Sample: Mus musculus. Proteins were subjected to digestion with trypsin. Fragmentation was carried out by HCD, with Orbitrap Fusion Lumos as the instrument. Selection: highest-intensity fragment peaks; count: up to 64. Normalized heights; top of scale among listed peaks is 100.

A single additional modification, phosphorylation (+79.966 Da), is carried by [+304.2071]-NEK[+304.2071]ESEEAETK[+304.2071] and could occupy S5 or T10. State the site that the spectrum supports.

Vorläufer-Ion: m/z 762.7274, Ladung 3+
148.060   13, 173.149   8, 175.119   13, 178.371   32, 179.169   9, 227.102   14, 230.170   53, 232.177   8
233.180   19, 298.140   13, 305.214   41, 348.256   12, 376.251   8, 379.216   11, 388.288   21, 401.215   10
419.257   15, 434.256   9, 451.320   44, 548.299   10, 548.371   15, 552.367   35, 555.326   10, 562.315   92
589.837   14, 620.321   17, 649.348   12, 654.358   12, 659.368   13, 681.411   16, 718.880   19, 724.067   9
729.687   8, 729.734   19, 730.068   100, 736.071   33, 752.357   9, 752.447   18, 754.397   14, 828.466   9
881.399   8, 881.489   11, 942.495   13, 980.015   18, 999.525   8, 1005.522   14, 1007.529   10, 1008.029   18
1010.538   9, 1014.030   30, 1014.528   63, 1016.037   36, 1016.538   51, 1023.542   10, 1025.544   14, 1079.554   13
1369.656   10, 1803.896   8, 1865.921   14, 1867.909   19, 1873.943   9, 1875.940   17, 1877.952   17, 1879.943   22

Localization to S5 is in line with y2 at 552.367, y3 at 681.411 and y4 at 752.447; localization to T10 is not. Site assignment: S5 ([+304.2071]-NEK[+304.2071]ES[+79.9663]EEAETK[+304.2071]).

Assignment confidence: very strong, 99%
Matched peaks:
precursor-H3PO4³⁺: 730.068
y1: 451.320
intact tag: 305.214
y2: 552.367
y10: 1867.909
b7-H3PO4²⁺: 718.880
y4: 752.447
y3: 681.411
b1: 419.257
b8-H3PO4²⁺: 754.397
b5-H3PO4²⁺: 589.837
y7-H3PO4: 1079.554
b6-H3PO4²⁺: 654.358
y5: 881.489
b4²⁺: 555.326
b2: 548.299
y6: 1010.538